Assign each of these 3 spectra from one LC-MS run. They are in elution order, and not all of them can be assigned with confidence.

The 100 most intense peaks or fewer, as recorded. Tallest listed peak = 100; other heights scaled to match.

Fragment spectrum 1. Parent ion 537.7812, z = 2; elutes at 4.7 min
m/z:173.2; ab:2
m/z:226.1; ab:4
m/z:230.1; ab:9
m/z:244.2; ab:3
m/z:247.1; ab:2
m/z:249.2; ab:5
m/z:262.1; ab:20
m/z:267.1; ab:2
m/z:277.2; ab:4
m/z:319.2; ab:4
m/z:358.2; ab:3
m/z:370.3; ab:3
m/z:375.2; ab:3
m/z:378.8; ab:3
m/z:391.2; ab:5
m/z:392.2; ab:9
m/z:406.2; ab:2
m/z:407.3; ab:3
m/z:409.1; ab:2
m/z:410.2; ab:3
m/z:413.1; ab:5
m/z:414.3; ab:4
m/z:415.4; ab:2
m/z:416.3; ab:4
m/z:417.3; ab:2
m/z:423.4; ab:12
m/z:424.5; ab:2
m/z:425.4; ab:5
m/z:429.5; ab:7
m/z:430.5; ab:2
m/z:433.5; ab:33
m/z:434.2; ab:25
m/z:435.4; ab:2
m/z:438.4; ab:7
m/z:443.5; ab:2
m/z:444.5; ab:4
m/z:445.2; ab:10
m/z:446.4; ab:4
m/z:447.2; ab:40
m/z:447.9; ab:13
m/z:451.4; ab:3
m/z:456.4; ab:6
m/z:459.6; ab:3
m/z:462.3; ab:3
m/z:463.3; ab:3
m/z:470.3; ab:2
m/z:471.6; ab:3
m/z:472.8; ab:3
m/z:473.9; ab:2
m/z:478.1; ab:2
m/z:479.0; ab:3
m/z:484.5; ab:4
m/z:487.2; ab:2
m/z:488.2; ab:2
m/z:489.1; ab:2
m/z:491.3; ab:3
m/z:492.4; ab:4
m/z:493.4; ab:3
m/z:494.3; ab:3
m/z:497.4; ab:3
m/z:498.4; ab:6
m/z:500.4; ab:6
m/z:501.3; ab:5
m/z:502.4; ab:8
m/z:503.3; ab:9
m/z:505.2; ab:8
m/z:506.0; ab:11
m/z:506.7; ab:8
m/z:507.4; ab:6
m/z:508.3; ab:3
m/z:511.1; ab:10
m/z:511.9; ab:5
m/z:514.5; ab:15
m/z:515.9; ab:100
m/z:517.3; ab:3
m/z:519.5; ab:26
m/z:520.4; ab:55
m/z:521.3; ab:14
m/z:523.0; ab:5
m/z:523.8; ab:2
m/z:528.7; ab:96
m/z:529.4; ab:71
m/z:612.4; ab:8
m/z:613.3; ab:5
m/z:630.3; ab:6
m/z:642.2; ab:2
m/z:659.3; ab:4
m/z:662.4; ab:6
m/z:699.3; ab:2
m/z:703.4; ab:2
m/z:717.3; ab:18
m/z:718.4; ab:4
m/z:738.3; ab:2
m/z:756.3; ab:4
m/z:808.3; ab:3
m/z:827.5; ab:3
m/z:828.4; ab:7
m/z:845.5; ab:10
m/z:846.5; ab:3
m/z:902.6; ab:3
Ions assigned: no ion series assigned
Match: no reliable match

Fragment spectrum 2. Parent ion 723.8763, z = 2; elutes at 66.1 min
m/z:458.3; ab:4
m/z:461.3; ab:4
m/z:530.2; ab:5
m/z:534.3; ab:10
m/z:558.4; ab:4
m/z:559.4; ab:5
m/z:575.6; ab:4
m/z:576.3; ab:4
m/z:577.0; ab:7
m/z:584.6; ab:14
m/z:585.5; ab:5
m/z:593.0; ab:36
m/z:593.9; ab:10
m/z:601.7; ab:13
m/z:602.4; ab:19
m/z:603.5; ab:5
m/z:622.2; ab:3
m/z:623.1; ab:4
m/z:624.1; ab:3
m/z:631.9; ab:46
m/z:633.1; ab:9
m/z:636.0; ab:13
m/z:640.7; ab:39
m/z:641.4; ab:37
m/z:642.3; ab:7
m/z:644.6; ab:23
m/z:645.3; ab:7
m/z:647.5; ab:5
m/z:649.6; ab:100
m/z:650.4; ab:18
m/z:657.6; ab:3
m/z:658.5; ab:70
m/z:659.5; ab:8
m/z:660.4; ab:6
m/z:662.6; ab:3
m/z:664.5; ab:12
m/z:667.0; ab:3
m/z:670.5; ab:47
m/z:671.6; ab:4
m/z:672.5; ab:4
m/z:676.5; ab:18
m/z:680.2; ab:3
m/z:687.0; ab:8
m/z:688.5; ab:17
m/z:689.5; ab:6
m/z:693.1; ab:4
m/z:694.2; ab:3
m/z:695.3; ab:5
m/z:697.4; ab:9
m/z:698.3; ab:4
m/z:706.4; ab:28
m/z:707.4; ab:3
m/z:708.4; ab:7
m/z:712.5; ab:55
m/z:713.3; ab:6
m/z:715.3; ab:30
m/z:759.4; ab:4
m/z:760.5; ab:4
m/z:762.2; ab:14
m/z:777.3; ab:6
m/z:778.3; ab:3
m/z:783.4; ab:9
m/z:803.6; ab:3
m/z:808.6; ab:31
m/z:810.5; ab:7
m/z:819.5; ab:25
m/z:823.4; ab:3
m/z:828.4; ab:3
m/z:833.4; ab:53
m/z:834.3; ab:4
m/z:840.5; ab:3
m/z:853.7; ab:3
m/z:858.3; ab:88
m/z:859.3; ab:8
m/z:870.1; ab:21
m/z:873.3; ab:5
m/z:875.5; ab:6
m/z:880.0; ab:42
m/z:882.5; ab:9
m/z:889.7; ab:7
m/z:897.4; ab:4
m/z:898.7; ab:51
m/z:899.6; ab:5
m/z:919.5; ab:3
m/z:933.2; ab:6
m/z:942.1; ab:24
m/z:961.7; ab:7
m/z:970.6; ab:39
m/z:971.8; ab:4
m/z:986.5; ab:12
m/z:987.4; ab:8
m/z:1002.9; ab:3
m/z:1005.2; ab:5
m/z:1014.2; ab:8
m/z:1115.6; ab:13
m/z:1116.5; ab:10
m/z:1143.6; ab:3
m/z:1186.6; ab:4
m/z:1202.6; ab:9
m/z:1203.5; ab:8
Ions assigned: 461.3 y4; 1115.6 y9; 1202.6 y10; 858.3 b7; 986.5 b8; 1186.6 b10; 658.5 b11²⁺; 859.3 b7 isotope; 1116.5 y9 isotope; 1203.5 y10 isotope
Match: EDSQNRKKLSEL
Certainty: 0.80
Not ruled out: none

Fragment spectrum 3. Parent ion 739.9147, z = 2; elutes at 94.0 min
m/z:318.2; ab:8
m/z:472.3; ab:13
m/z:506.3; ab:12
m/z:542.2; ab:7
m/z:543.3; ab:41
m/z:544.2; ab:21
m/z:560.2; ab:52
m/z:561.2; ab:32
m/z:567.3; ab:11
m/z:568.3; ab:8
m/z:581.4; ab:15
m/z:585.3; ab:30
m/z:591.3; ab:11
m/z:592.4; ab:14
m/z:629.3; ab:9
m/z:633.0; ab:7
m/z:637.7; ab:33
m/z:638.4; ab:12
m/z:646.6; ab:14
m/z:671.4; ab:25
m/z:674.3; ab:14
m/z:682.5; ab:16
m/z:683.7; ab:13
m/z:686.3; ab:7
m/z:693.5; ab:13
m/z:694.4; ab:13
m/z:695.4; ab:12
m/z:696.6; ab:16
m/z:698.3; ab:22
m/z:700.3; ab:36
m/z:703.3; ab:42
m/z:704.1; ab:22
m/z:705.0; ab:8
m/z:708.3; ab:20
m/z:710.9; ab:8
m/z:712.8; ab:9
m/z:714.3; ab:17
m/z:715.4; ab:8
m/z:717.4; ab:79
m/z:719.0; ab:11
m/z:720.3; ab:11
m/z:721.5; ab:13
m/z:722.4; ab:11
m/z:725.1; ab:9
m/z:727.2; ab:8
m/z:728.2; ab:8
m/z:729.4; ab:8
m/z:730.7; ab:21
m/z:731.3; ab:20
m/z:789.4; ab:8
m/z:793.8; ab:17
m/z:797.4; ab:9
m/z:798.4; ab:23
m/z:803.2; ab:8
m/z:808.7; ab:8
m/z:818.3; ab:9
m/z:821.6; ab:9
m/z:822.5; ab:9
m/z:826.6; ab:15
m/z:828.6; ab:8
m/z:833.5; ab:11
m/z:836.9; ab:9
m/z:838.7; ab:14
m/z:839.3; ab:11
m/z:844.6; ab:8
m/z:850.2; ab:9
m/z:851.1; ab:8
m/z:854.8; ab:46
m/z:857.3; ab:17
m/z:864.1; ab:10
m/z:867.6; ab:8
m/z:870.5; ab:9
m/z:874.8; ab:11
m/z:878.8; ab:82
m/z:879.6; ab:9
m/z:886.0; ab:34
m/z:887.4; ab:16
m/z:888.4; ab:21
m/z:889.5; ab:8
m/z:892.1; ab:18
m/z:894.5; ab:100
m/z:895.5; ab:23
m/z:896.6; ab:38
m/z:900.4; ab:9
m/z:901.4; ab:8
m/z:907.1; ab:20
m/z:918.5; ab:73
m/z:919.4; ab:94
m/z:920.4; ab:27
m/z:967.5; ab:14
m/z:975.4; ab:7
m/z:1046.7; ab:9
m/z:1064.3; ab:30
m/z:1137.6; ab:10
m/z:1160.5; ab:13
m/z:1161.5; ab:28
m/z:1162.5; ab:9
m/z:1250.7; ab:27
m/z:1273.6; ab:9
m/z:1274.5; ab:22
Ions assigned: 894.5 y8; 633.0 y11²⁺; 472.3 b4; 1137.6 b10; 1250.7 b11; 567.3 b5-H2O; 585.3 y5 or b5; 682.5 y6 or b6; 797.4 b7 or y7; 895.5 y8 isotope
Match: ITQEIPDPSRLPL
Certainty: 0.98
Not ruled out: none
Mods: none; Chemical formula: C66H111N17O21; Calculated monoisotopic mass: 1477.8140 Da; Error: +0.5 ppm; Taxon: Homo sapiens; Stretches of unproven order: I1-T2, Q3-E4, P6-R10, P12-L13

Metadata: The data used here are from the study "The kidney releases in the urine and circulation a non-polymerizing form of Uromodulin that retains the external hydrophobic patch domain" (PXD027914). Sampled organism(s): Homo sapiens. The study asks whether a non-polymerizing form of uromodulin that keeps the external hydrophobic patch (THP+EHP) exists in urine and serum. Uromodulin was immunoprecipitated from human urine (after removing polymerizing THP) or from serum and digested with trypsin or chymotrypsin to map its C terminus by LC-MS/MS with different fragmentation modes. Proteolytic enzyme: chymotrypsin. Fragmentation by CID. Fragments were measured at unit resolution, so match them within 0.5 m/z.